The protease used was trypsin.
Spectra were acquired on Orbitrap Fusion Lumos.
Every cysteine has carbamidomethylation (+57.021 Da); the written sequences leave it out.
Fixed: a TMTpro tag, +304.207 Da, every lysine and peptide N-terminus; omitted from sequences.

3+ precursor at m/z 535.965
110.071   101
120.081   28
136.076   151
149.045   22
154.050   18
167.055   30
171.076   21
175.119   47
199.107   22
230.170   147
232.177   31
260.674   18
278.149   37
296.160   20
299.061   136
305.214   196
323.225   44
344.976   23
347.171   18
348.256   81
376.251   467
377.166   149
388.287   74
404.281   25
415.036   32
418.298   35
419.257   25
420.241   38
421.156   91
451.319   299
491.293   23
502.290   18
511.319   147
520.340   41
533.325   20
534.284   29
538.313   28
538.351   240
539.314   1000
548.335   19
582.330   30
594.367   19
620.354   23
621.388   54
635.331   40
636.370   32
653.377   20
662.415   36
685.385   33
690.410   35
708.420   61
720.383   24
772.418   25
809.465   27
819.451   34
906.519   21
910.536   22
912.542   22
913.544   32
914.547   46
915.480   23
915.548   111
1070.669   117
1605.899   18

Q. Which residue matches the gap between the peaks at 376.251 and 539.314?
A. The match is tyrosine (Y): gap 163.063, residue mass 163.063.

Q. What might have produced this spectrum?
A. AYPPTSM[+15.9949]SK - 99%

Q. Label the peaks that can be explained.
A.
Y immonium 136.076
int. PT 199.107
y2-H2O 2+ 260.674
int. PPT-H2O 278.149
int. PPT 296.160
intact tag 305.214
a1 348.256
b1 376.251
y1 451.319
y7-CH4SO 2+ 502.290
a2 511.319
y2-H2O 520.340
y7 2+ 534.284
y2 538.351
b2 539.314
y3-CH4SO 621.388
b3 636.370
y3 685.385
y4-CH4SO 708.420
y4 772.418
y5-CH4SO 809.465
y6-CH4SO 906.519

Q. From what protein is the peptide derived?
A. NAD(P)H-hydrate epimerase (Naxe, Q8K4Z3), residues 92 to 100.

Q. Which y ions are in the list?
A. y1, y2, y3, y4 and y7.